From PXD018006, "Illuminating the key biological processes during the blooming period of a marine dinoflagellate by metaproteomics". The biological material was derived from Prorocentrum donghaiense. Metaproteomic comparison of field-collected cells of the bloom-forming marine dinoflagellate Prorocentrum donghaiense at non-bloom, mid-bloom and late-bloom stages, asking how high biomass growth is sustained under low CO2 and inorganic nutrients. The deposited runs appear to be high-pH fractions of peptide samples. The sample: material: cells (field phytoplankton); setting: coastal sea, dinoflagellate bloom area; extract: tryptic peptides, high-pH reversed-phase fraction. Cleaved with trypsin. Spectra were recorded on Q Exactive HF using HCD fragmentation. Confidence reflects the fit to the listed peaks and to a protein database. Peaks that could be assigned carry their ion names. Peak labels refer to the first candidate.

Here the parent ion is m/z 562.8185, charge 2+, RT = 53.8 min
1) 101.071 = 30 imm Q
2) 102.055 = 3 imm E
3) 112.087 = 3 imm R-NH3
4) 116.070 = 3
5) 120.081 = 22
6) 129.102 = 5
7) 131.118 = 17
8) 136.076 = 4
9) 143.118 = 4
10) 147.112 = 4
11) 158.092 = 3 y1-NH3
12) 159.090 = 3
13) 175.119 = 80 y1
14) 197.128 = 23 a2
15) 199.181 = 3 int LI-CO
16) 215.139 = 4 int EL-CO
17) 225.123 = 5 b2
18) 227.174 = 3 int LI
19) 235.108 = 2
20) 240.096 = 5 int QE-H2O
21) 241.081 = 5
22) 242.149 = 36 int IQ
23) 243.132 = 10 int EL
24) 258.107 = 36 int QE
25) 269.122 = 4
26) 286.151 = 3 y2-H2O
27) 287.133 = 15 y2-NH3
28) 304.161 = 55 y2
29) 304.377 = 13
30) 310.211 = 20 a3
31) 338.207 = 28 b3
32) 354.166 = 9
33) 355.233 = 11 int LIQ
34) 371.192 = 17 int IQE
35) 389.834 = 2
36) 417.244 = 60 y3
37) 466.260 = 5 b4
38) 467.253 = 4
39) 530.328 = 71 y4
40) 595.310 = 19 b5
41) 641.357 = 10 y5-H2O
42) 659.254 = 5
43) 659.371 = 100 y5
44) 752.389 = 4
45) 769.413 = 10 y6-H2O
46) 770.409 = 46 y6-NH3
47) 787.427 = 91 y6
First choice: (-17.03)-QLIQELIER
Confidence: almost certain, 99%
PTMs: cyclisation to pyroglutamate on the N-terminus; Intensity explained: 88%; Bond coverage: 7 of 8